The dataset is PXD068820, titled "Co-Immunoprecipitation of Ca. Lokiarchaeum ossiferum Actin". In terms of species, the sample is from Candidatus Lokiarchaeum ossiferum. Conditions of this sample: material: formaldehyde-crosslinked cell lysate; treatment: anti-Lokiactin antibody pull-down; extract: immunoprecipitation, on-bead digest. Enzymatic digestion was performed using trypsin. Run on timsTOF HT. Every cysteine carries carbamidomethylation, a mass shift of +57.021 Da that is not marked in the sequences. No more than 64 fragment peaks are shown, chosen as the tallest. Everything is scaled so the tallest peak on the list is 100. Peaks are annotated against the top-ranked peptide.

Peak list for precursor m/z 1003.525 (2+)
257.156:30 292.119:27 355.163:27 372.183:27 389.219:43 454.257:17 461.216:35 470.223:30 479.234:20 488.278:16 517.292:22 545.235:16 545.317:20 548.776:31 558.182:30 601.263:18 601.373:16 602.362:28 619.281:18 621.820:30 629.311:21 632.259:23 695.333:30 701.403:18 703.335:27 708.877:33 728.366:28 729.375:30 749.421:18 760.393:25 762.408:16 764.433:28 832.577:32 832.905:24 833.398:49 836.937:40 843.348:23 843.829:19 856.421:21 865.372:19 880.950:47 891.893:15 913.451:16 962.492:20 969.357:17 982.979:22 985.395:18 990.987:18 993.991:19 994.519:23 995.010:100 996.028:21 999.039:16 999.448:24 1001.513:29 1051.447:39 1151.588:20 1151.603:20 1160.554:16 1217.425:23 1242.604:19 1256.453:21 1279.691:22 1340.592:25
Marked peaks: y(3) 389.22, y(4) 488.28, y(5) 601.37, y(6) 764.43, y(15)^2+ 836.94, b(7) 728.37, b(8) 856.42, b(9) 913.45, b(12) 1242.60, b(12)^2+ 621.82, b(13)^2+ 703.34, y(3)-17 372.18, precursor-18^2+ 994.52, precursor-17^2+ 995.01
Best hit: VFSGSLHQGDTIYLVNQK
Estimated confidence: very likely, 90%
Close rivals: none close
PTMs: none
Molecular formula: C90H140N24O28
Theoretical neutral mass: 2005.0269 Da
Source protein: Elongation factor 2 (NEF87_001175, A0ABY6HN09)
Residues: 320-337
Organism: Candidatus Lokiarchaeum
Precursor neutral mass: 2005.035 Da